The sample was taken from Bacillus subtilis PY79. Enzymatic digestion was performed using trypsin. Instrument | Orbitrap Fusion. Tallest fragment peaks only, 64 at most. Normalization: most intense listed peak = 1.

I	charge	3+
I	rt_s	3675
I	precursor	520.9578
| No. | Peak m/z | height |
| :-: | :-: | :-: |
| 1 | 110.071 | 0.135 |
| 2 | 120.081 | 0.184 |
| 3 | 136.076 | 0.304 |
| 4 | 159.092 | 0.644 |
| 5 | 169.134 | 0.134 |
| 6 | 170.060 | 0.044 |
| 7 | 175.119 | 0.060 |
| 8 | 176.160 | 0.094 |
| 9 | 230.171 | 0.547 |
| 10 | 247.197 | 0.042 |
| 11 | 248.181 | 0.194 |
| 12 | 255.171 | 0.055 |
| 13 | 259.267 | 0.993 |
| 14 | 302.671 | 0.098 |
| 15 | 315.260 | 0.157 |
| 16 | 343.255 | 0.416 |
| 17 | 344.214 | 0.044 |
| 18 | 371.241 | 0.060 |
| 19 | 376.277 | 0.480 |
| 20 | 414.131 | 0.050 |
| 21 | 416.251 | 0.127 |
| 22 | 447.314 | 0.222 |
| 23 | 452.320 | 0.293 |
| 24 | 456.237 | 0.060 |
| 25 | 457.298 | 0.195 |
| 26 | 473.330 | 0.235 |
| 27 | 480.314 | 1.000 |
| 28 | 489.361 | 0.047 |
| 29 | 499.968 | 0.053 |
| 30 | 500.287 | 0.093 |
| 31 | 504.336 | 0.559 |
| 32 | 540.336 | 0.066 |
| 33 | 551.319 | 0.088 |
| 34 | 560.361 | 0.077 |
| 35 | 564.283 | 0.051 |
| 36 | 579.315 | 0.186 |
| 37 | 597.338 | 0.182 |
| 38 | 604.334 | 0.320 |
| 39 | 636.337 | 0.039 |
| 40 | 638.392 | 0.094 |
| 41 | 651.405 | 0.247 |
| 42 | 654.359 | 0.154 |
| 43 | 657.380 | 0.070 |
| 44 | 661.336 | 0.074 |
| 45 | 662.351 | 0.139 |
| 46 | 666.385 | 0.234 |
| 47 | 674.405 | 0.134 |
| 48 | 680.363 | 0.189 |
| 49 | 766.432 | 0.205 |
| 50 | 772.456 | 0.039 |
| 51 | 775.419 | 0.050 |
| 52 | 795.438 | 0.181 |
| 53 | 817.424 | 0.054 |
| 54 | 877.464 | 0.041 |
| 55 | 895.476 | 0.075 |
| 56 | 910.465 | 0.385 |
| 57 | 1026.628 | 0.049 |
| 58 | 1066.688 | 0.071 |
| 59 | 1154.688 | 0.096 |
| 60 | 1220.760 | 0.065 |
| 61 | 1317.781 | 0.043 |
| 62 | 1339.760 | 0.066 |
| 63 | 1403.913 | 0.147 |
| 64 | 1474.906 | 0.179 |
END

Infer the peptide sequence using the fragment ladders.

A neutral mass of 1559.852 Da follows from the precursor at m/z 520.9578 with charge 3+.

y ladder, starting at 19.018 for water plus a proton, read from the C-terminus:
y1 376.277: +357.259 = K(+229.16)
y2 447.314: +71.037 = A
y3 504.336: +57.022 = G
y4 651.405: +147.069 = F
y5 766.432: +115.027 = D
y6 895.476: +129.044 = E
Delta (MH+ - last y): 665.38 = a gap, not read here

b series, read from the N-terminus, beginning at a proton (1.007):
b1 343.255: +342.248 = L/I with the terminal +229.16
b2 480.314: +137.059 = H
b4 795.438: +315.124 = perhaps E + W (order unknown)
b5 910.465: +115.027 = D

Across the two ladders, b 480.314 to the complement of y 895.476: 186.08 = W

Assigned peptide [TMT6plex]-LHWEDFGAK[TMT6plex], theoretical mass 1559.850 Da. Telling L from I takes more than these masses.

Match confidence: 99%
Fragment matches: 376.277 [y1 +K[TMT6plex]], 447.314 [y2 +A], 504.336 [y3 +G], 651.405 [y4 +F], 766.432 [y5 +D], 895.476 [y6 +E], 343.255 [b1 +[TMT6plex]-L], 480.314 [b2 +H], 795.438 [b4 +WE], 910.465 [b5 +D], 877.464 [y6-18], 315.260 [a1], 452.320 [a2], 110.071 [imm. H], 120.081 [imm. F], 159.092 [imm. W], 230.171 [cleaved tag]